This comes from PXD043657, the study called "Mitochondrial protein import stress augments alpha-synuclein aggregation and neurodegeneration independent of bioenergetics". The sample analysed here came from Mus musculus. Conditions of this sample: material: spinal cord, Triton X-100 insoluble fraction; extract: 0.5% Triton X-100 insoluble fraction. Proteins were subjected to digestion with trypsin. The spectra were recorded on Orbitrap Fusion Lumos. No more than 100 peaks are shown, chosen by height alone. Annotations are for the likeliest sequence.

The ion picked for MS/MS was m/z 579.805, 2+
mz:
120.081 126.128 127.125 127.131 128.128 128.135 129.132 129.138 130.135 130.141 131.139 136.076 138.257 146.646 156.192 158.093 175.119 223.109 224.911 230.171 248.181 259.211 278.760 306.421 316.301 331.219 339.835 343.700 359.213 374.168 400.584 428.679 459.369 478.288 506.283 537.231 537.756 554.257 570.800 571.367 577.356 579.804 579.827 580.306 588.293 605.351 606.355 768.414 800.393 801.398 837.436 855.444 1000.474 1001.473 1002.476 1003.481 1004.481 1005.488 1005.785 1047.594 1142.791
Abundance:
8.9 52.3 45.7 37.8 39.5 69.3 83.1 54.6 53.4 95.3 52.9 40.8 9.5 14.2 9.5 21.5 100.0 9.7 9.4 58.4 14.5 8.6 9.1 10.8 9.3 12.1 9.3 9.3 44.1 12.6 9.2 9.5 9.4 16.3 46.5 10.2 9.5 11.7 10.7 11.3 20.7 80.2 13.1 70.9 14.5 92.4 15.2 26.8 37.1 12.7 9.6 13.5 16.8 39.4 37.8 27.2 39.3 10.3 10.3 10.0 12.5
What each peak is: 175.119: y1+, 130.141: reporter ion, 605.351: b3+, 129.132: reporter ion, 579.804: prec++, 580.306: prec++ iso1, 128.135: reporter ion, 230.171: cleaved tag, 129.138: reporter ion, 130.135: reporter ion, 131.139: reporter ion, 126.128: reporter ion, 506.283: b2+, 127.125: reporter ion, 359.213: b1+, 136.076: Imm-Y, 128.128: reporter ion, 127.131: reporter ion, 800.393: y6+, 768.414: b4+, 158.093: y1-NH3+, 577.356: a3+, 478.288: a2+, 606.355: b3+ iso1, 855.444: b5+, 801.398: y6+ iso1, 374.168: y3-NH3+, 331.219: a1+, 554.257: y4+, 570.800: prec-H2O++, 537.231: y4-NH3+, 837.436: b5-H2O+, 120.081: Imm-F
Leading candidate: [TMT6plex]-EFVYSER
Match confidence: very high
Modifications: a TMT 6/10/11-plex tag on the N-terminus
Calculated mass: 1157.5920 Da
Bond coverage: 6 of 6
Species: Mus musculus
Precursor neutral mass: 1157.595 Da
Residues whose order the peaks leave open: none